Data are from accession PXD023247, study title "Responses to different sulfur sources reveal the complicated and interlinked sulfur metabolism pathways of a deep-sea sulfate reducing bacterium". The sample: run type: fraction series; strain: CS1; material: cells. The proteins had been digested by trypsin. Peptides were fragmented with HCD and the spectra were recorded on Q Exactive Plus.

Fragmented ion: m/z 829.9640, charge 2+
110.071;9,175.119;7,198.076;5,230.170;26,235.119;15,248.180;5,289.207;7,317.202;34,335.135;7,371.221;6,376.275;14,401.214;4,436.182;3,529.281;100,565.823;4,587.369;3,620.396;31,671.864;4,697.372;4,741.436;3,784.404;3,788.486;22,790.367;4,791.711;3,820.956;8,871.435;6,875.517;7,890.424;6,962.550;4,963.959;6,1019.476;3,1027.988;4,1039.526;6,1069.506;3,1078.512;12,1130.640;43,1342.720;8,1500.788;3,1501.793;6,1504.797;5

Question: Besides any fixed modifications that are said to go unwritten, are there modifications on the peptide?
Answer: Modified: yes (a TMT 6/10/11-plex tag on the N-terminus and a TMT 6/10/11-plex tag on K12).

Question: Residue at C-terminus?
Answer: Lysine, symbol K.

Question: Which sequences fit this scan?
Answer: {"(+229.16)-SPDPASSPAPFK(+229.16)": "99%"}

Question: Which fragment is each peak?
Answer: 376.275 y1, 620.396 y3, 788.486 y5, 875.517 y6, 962.550 y7, 1130.640 y9, 565.823 y9++, 1342.720 y11, 671.864 y11++, 317.202 b1, 529.281 b3, 697.372 b5, 784.404 b6, 871.435 b7, 1039.526 b9, 289.207 a1, 820.956 parent-H2O++, 230.170 cleaved tag

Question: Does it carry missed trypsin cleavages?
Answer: It has none.

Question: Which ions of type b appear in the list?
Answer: b1, b3, b5, b6, b7 and b9.

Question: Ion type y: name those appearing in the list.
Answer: y1, y3, y5, y6, y7, y9 and y11.